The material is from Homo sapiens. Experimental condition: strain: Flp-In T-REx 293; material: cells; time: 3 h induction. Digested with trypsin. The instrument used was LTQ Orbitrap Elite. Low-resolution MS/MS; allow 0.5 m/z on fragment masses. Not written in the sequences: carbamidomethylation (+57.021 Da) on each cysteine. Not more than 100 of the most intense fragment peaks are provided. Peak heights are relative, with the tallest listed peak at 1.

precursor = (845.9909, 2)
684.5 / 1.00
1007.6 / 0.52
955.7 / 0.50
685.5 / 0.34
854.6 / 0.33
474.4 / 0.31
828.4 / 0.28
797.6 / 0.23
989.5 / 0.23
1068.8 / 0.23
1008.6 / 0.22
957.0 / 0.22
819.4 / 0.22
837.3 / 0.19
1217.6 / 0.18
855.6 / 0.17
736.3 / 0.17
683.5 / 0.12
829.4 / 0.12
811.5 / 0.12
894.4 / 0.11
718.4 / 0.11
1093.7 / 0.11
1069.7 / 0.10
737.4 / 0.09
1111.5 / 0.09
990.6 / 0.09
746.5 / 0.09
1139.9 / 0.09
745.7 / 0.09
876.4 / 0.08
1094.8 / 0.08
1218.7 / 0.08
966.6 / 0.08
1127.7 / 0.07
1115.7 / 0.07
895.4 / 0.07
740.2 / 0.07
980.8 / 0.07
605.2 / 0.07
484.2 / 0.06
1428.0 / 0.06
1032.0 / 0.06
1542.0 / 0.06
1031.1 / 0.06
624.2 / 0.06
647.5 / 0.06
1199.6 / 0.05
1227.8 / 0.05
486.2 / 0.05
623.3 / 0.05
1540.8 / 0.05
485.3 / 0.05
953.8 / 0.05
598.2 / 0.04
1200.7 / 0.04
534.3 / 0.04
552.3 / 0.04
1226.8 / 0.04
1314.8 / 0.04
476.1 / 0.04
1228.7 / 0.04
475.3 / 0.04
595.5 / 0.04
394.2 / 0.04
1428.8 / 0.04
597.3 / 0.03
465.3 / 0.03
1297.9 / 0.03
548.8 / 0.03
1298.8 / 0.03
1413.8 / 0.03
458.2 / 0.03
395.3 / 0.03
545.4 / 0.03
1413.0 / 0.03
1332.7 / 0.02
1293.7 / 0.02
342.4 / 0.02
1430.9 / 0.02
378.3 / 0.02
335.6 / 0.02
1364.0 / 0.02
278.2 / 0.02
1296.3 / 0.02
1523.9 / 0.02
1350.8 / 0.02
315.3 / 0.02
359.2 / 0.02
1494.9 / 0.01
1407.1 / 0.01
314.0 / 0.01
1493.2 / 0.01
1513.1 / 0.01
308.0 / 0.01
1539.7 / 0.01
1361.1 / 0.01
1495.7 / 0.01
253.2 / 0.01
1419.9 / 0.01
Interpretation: FMDASALTGIPLPLIK[Label:2H(4)], very high, 99%
Modified residues: a SILAC label on K16 | Chemical formula: C79H127[2H]4N17O21S | Precursor mass error: -0.3 ppm | Bond coverage: 12 of 15 | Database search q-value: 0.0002
Ion assignments: 394.2 b3, 465.3 b4, 474.4 y4, 475.3 y4 iso1, 534.3 b5-H2O, 552.3 b5, 605.2 b6-H2O, 623.3 b6, 684.5 y6, 685.5 y6 iso1, 718.4 b7-H2O, 736.3 b7, 737.4 b7 iso1, 797.6 y7, 819.4 b8-H2O, 854.6 y8, 855.6 y8 iso1, 876.4 b9-H2O, 894.4 b9, 895.4 b9 iso1, 955.7 y9, 989.5 b10-H2O, 990.6 b10-H2O iso1, 1007.6 b10, 1008.6 b10 iso1, 1068.8 y10, 1069.7 y10 iso1, 1139.9 y11, 1199.6 b12-H2O, 1200.7 b12-H2O iso1, 1217.6 b12, 1218.7 b12 iso1, 1226.8 y12, 1297.9 y13, 1298.8 y13 iso1, 1314.8 b13, 1413.0 y14, 1540.8 b15, 1542.0 b15 iso1